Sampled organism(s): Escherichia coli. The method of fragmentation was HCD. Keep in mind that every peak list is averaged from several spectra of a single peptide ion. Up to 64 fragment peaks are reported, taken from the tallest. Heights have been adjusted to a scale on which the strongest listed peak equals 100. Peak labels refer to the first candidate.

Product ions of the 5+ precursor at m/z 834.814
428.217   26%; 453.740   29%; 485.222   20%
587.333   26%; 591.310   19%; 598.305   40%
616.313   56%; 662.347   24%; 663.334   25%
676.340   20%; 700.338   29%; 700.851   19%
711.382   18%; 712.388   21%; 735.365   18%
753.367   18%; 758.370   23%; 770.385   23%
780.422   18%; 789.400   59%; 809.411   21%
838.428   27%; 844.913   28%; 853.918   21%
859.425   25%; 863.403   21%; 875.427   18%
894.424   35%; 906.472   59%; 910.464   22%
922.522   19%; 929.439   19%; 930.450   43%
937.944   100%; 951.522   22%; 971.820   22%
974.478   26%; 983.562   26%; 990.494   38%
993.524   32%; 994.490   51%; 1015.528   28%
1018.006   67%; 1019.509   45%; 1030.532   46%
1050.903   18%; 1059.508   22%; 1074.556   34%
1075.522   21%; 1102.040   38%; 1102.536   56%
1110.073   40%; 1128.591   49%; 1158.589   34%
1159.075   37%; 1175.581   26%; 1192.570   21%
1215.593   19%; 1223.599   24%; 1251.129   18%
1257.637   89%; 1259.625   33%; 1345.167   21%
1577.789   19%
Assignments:
ion	m/z
y5	616.313
y6 +H	753.367
y8 +YV	1015.528
y10 +AE	1215.593
y12^2 +GK	700.851
y13^2 +N(deam)	758.370
y16^2 +GSQ	894.424
y17^2 +S	937.944
y18^2 +I	994.490
y18^3	663.334
y20^2 +SQ	1102.040
y21^2 +L	1158.589
y27^3	971.820
b7	859.425
b8 +A	930.450
b10 +VV	1128.591
b11 +E	1257.637
b14^2 +PQG	770.385
y5-H2O	598.305
y6-H2O	735.365
y17-NH3^2	929.439
b19-NH3^2	1019.509
PQGMA internal	485.222
y20^2 isotope	1102.536
y21^2 isotope	1159.075
Possible sequences:
- LADFFHQAVVEPQGMAILSQISGSQN(deam)GKAEYVHPEGWK (0.90)
Modified residues: deamidation on N26
Chemical formula: C188H281N49O57S
Bonds covered: 16 of 37
Protein: Protease 3 (ptrA, P05458)
Location: 905-942
Organism: Escherichia coli